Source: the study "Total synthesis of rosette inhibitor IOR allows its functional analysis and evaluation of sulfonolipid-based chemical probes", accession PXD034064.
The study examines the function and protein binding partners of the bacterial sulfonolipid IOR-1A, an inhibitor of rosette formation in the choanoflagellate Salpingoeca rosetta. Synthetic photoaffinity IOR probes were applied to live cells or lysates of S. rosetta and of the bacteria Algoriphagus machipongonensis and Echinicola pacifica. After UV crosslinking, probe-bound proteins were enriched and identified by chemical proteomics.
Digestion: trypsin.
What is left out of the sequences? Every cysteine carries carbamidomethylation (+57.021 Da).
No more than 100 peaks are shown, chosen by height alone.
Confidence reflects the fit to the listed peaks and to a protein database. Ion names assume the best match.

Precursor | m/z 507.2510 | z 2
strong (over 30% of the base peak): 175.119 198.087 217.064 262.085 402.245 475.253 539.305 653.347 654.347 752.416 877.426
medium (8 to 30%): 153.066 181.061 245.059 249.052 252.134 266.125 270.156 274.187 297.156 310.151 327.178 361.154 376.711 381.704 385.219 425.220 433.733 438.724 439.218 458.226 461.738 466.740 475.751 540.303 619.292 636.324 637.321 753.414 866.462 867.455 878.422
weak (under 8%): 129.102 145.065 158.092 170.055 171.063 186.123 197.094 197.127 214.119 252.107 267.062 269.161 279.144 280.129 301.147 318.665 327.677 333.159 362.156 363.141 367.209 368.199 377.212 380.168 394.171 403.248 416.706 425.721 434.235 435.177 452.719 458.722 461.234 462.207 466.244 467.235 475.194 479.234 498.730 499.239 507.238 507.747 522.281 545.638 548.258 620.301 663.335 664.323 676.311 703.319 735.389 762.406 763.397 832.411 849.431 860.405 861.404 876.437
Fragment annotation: 175.119 y1 +R | 274.187 y2 +V | 402.245 y3 +Q | 539.305 y4 +H | 270.156 y4++ | 653.347 y5 +N | 327.178 y5++ | 752.416 y6 +V | 376.711 y6++ | 866.462 y7 +N | 433.733 y7++ | 262.085 b2 +M(ox)N | 361.154 b3 +V | 475.194 b4 +N | 158.092 y1-NH3 | 385.219 y3-NH3 | 522.281 y4-NH3 | 636.324 y5-NH3 | 318.665 y5-NH3++ | 735.389 y6-NH3 | 368.199 y6-NH3++ | 849.431 y7-NH3 | 425.220 y7-NH3++ | 198.087 b2-CH4SO | 245.059 b2-NH3 | 297.156 b3-CH4SO | 548.258 b5-CH4SO | 676.311 b6-CH4SO | 333.159 a3 | 475.253 parent-CH4SO++ | 186.123 int. NV-CO | 214.119 int. NV | 252.107 int. NH | 266.125 int. HQ | 380.168 int. NHQ | 479.234 int. VNHQ | 327.677 y5++ isotope | 362.156 b3 isotope | 377.212 y6++ isotope | 403.248 y3 isotope | 425.721 y7-NH3++ isotope | 434.235 y7++ isotope | 475.751 parent-CH4SO++ isotope | 540.303 y4 isotope | 654.347 y5 isotope | 753.414 y6 isotope
Peptide call: M(ox)NVNHQVR
Est. probability: 0.99
Modified residues: oxidation on M1
Elemental formula: C40H68N16O13S
Calculated monoisotopic mass: 1012.4872 Da
Backbone bonds with an ion: 7 of 7
Protein match: SusC/RagA family TonB-linked outer membrane protein (GCM10007049_36030, A0A918QAR9)
Taxon: Echinicola pacifica